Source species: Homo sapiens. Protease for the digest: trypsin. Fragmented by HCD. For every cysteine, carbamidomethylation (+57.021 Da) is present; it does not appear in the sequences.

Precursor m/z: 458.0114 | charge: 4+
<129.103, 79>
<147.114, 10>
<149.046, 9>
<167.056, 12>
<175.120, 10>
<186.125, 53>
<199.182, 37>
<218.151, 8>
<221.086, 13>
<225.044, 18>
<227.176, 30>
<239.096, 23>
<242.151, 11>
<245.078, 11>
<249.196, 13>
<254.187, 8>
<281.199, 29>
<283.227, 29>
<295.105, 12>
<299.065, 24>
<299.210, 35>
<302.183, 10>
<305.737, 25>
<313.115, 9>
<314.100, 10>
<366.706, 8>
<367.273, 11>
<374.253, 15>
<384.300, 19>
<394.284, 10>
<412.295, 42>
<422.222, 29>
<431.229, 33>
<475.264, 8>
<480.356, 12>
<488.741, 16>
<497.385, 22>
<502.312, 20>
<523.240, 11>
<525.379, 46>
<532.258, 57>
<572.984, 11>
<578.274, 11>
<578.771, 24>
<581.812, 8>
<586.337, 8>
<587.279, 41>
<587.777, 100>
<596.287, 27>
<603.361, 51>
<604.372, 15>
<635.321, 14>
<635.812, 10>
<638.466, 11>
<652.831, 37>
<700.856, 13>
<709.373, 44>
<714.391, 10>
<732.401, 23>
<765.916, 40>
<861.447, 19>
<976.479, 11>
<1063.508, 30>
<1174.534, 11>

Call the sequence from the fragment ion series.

From precursor m/z 458.0114 and charge 4+, the neutral mass comes to 1828.016 Da.

For the y series, read from the C-terminus and start from water plus a proton (19.018):
y1 147.114: +128.096 = K
y2 218.151: +71.037 = A
y3 374.253: +156.102 = R
y4 502.312: +128.059 = Q
y5 603.361: +101.049 = T
y6 732.401: +129.040 = E
y7 861.447: +129.046 = E
y8 976.479: +115.032 = D
y9 1063.508: +87.029 = S
MH+ - last y ion: 765.52 = a gap, left open

In the b series, reading runs from the N-terminus and begins at a proton (1.007):
b(n) 299.210: +298.203 = a gap, left open
b(n) 412.295: +113.085 = L/I
b(n) 525.379: +113.084 = L/I
b(n) 638.466: +113.087 = L/I

Given the precursor mass, the b ion at 638.466 and the y ion at 1063.508 break bonds that are 128.06 apart: Q

Combined: [gap 298.203]LLLQSDEETQRAK. These steps give only the mass of each gap. Read L as L or I.

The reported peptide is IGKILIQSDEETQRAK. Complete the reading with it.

Gap 298.203 -> IGK (298.200)
The whole peptide comes to 1828.005 Da, against 1828.016 measured.

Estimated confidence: almost certain
Fragment ions:
147.114,y1
218.151,y2
374.253,y3
502.312,y4
603.361,y5
302.183,y5++
732.401,y6
366.706,y6++
861.447,y7
431.229,y7++
976.479,y8
488.741,y8++
1063.508,y9
532.258,y9++
596.287,y10++
652.831,y11++
709.373,y12++
765.916,y13++
299.210,b3
412.295,b4
525.379,b5
638.466,b6
129.103,y1-H2O
586.337,y5-NH3
714.391,y6-H2O
422.222,y7-H2O++
1174.534,y10-NH3
587.279,y10-H2O++
587.777,y10-NH3++
700.856,y12-NH3++
281.199,b3-H2O
394.284,b4-H2O
254.187,b5-H2O++
384.300,a4
497.385,a5
186.125,int. GK
199.182,int. IL-CO
227.176,int. IL
242.151,int. IQ
245.078,int. DE